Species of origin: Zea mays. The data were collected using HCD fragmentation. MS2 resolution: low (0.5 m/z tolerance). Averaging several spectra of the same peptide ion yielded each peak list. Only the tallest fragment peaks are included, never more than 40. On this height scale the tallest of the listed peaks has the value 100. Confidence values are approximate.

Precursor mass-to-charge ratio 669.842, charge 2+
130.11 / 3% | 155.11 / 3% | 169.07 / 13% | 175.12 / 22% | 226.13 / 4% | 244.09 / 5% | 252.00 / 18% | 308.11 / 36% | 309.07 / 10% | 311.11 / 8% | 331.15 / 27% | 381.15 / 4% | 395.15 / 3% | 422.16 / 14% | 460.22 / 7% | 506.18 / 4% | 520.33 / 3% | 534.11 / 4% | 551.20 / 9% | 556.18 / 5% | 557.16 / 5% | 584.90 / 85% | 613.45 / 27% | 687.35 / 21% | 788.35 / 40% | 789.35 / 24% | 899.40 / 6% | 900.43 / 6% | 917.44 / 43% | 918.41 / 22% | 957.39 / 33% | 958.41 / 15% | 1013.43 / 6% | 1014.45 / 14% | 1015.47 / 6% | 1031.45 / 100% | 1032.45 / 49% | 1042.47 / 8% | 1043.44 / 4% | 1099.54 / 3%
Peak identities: y1+ +R = 175.12, y3+ +GV = 331.15, y4+ +E = 460.22, y6+ +IN = 687.35, y7+ +T = 788.35, y7++ = 395.15, y8+ +E = 917.44, y9+ +N = 1031.45, y10++ +H = 584.90, y11++ +G = 613.45, b3+ +LGH = 308.11, b4+ +N = 422.16, b5+ +E = 551.20, y5-H2O+ = 556.18, y5-NH3+ = 557.16, y8-H2O+ = 899.40, y9-H2O+ = 1013.43, y9-NH3+ = 1014.45, b5-NH3+ = 534.11, y7+ isotope = 789.35, y8+ isotope = 918.41, y9-NH3+ isotope = 1015.47, y9+ isotope = 1032.45
Suggested sequence: LGHNETINEGVR (high, 99%)
Formula: C55H91N19O20; Bonds covered: 9 of 11; Order taken from the database: I7-N8, G10-V11